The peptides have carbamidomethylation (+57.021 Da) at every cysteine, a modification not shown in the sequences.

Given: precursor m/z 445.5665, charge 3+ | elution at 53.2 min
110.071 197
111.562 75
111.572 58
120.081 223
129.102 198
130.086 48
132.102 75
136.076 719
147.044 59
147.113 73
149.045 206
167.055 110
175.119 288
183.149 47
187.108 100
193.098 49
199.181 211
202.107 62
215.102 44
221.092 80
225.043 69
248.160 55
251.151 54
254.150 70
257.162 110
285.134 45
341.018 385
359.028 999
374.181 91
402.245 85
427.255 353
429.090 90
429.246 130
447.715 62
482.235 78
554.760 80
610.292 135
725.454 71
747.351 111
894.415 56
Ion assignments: y1 +R at 175.119 | y4 +YSG at 482.235 | y5 +Q at 610.292 | y6 +H at 747.351 | y6(2+) at 374.181 | y7 +F at 894.415 | y7(2+) at 447.715 | y9(2+) +DV at 554.760 | a2 at 199.181 | immonium H at 110.071 | immonium F at 120.081 | immonium Y at 136.076
Interpretation: LIDVFHQYSGR
Match probability: 99%
Calculated monoisotopic mass: 1333.6779 Da
Error: -0.2 ppm
Intensity explained: 37%
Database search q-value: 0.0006
Protein match: Protein S100-B (S100B, P04271)
Location: 11-21
Measured neutral mass: 1333.678 Da
Stretches of unproven order: D3-V4, Y8-G10

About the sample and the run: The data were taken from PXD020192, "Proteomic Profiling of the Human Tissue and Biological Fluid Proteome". The sample was prepared from Homo sapiens. Proteins were proteolysed with trypsin. MS2 spectra: HCD, acquired on Q Exactive HF.